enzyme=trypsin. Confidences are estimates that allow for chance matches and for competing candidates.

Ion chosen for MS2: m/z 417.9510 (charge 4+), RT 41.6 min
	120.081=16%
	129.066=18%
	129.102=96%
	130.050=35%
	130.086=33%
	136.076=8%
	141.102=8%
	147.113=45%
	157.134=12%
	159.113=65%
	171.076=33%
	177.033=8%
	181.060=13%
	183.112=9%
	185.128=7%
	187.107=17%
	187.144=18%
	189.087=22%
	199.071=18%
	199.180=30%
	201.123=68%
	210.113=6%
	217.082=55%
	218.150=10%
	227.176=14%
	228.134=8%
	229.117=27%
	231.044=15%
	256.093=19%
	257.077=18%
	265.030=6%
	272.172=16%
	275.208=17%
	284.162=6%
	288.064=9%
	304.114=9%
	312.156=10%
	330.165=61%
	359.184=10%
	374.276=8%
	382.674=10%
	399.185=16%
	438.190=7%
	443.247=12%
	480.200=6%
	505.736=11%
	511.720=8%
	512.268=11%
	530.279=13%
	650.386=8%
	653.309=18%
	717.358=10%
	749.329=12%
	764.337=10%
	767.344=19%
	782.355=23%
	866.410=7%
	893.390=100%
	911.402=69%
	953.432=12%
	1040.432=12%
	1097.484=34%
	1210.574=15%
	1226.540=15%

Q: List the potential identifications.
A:
  TDLLSVEEC[Glutathione]VKK | very likely, 90%

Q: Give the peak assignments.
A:
y1	147.113
y2	275.208
y3	374.276
y4	782.355
y5	911.402
y6	1040.432
y8	1226.540
b2	217.082
b3	330.165
b4	443.247
b5	530.279
y1-H2O	129.102
y1-NH3	130.086
y5-H2O	893.390
y6-H2O++	511.720
b2-H2O	199.071
b3-H2O	312.156
b5-H2O	512.268
a2	189.087

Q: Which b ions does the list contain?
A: b2, b3, b4 and b5.

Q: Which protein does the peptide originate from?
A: Adenylyl-sulfate kinase (SMACR_08456, A0A8S8ZC33), residues 182 to 193.

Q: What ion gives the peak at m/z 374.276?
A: The peak at m/z 374.276 comes from y3, that is, the last 3 residues (VKK), charge 1+.

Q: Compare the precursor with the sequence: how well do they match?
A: We calculate m/z 417.9509, so the error is +0.2 ppm.